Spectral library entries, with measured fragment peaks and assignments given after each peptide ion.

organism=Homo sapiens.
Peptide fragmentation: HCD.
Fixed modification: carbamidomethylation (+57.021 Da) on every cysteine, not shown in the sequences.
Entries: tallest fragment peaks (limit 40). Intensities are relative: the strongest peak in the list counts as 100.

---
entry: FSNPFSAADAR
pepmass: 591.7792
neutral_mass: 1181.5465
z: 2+
mass: [355.070, 834.412, 120.081, 417.709, 474.731, 246.157, 583.291, 1046.458, 737.361, 349.152, 239.096, 556.229, 235.108, 566.287, 503.258, 299.063, 915.329, 565.952, 331.141, 582.785, 880.479, 1035.491, 948.455, 207.113, 566.619, 159.092, 147.113, 717.415, 700.032, 285.010, 169.097, 136.076, 432.221, 545.272, 802.242, 604.333, 466.221, 302.114, 403.343, 995.511]
abundance: [100, 86, 35, 26, 25, 23, 19, 16, 14, 13, 12, 12, 12, 12, 12, 11, 11, 10, 10, 10, 9, 9, 9, 9, 8, 7, 7, 7, 7, 6, 6, 6, 6, 6, 6, 5, 5, 3, 3, 3]
assignment: [null, "y8", "imm(F)", "y8^2+", "y9^2+", "y2", null, null, "y7", "b3", null, null, "b2", null, "y5", null, null, null, "b3-H2O", null, null, "y10", "y9", "a2", null, null, null, null, null, null, null, null, "y4", null, null, null, "y9-NH3^2+", null, null, null]
Assignment confidence: 0.99

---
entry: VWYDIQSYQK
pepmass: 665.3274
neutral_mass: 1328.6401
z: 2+
mass: [127.087, 1044.500, 258.161, 286.155, 187.086, 129.102, 136.075, 881.436, 147.113, 159.092, 766.408, 525.264, 120.081, 110.071, 130.086, 132.081, 543.275, 203.121, 185.165, 485.769, 653.327, 970.528, 130.065, 438.233, 217.137, 821.429, 630.310, 101.071, 875.383, 607.276, 636.299, 170.060, 213.159, 231.116, 1230.568, 275.171, 861.390, 672.331, 158.100, 104.053]
abundance: [100, 100, 68, 67, 51, 48, 46, 38, 33, 33, 30, 29, 26, 25, 22, 22, 22, 22, 21, 15, 14, 13, 13, 13, 11, 11, 11, 10, 10, 10, 10, 10, 9, 9, 9, 9, 9, 9, 9, 9]
assignment: [null, "y8", "a2", "b2", null, "y1-H2O", "imm(Y)", "y7", "y1", "imm(W)", "y6", "y4", null, null, "y1-NH3", null, null, null, null, null, "y5", null, null, "y3", null, null, null, "imm(Q)", null, "y9-NH3^2+", "y5-NH3", null, null, null, "y9", "y2", null, null, null, null]
Assignment confidence: 0.99